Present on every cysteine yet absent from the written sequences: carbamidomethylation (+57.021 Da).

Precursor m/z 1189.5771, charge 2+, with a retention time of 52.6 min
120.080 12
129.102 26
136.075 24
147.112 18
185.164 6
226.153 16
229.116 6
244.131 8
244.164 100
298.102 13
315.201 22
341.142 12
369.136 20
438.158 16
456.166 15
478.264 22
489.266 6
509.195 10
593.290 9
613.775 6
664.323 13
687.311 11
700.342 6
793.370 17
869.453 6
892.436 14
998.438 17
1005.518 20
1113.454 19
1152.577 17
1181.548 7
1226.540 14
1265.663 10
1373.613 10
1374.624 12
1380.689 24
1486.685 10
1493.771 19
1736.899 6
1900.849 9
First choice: [Gln->pyro-Glu]-QADASADDKIDLFLVEADYAPK, probability 0.99
PTMs: cyclisation to pyroglutamate on the N-terminus; Elemental formula: C106H160N24O38; Calculated mass: 2377.1325 Da; Precursor error: +3.0 ppm; Intensity explained: 95%; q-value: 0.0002
Ion assignments:
120.080 12 imm(F)
129.102 26 y1-H2O
136.075 24 imm(Y)
147.112 18 y1
185.164 6 n/a
226.153 16 y2-H2O
229.116 6 internal ID
244.131 8 n/a
244.164 100 y2
298.102 13 b3
315.201 22 y3
341.142 12 a4
369.136 20 b4
438.158 16 b5-H2O
456.166 15 b5
478.264 22 y4
489.266 6 internal IDLF
509.195 10 b6-H2O
593.290 9 y5
613.775 6 b12++
664.323 13 y6
687.311 11 b13++
700.342 6 n/a
793.370 17 y7
869.453 6 n/a
892.436 14 y8
998.438 17 b10
1005.518 20 y9
1113.454 19 b11
1152.577 17 y10
1181.548 7 n/a
1226.540 14 b12
1265.663 10 y11
1373.613 10 b13
1374.624 12 b13 isotope
1380.689 24 y12
1486.685 10 b14
1493.771 19 y13
1736.899 6 y15
1900.849 9 b18

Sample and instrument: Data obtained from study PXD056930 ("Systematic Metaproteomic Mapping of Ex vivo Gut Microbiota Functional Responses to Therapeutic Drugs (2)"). Experimental condition: organism: human gut metagenome; material: feces (ex vivo cultured gut microbiota). Proteolytic enzyme: trypsin. Fragmentation: HCD; instrument: Orbitrap Exploris 480.